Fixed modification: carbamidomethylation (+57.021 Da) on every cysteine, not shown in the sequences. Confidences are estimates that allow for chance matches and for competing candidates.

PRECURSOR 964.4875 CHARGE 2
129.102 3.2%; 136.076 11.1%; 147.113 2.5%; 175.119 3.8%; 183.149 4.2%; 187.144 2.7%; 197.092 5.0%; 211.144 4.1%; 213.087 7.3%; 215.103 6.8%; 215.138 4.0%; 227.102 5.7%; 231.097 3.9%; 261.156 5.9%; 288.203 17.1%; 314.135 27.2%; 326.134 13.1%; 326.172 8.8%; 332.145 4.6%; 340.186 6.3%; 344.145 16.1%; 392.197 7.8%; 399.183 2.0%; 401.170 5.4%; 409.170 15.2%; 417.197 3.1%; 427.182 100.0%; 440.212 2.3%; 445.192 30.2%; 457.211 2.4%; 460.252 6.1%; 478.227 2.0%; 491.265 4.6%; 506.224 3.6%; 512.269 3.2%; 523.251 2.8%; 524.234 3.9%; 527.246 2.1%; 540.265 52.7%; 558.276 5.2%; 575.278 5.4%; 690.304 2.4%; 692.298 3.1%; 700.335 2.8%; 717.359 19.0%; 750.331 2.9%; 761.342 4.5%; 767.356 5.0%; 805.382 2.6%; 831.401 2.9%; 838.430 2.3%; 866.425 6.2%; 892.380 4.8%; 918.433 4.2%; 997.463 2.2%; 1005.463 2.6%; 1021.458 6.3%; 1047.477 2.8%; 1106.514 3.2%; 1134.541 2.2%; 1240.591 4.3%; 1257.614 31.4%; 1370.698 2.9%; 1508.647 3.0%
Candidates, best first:
1. [Acetyl]-ATETLIPLESNPEVMNK (0.99)
PTMs: acetylation on the N-terminus; Elemental formula: C83H138N20O30S; Calculated mass: 1926.9608 Da; Mass error: -0.2 ppm; Matched intensity: 75%; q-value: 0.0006; Precursor neutral mass: 1926.960 Da; Order taken from the database: A1-T2, P7-L8, P12-E13
Explained peaks:
- y(1)-H2O, 129.102
- y(1), 147.113
- IP-CO internal, 183.149
- TL-CO internal, 187.144
- b(2)-H2O, 197.092
- IP internal, 211.144
- TE-H2O internal, 213.087
- b(2), 215.103
- TL internal, 215.138
- PE internal, 227.102
- TE internal, 231.097
- y(2), 261.156
- TET-H2O internal, 314.135
- b(3)-H2O, 326.134
- PEV internal, 326.172
- TET internal, 332.145
- PLE internal, 340.186
- b(3), 344.145
- y(3), 392.197
- a(4), 417.197
- b(4)-H2O, 427.182
- NPEV internal, 440.212
- b(4), 445.192
- PEVM internal, 457.211
- y(4), 491.265
- b(5)-H2O, 540.265
- b(5), 558.276
- y(6)-NH3, 700.335
- y(6), 717.359
- y(7), 831.401
- y(8), 918.433
- y(9), 1047.477
- y(11)-NH3, 1240.591
- y(11), 1257.614
- y(12), 1370.698

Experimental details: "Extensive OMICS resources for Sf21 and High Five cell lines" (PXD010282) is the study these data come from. The study covers Spodoptera frugiperda and Trichoplusia ni. Recorded for this sample: strain: Sf21; material: cells; extract: tryptic peptides, high pH reversed-phase prefractionated; method: MaxQuant Andromeda peak list, HCD FTMS. Proteolysis: trypsin. Peaks come from MaxQuant's processed lists, in which most multiply charged fragments are given as 1+.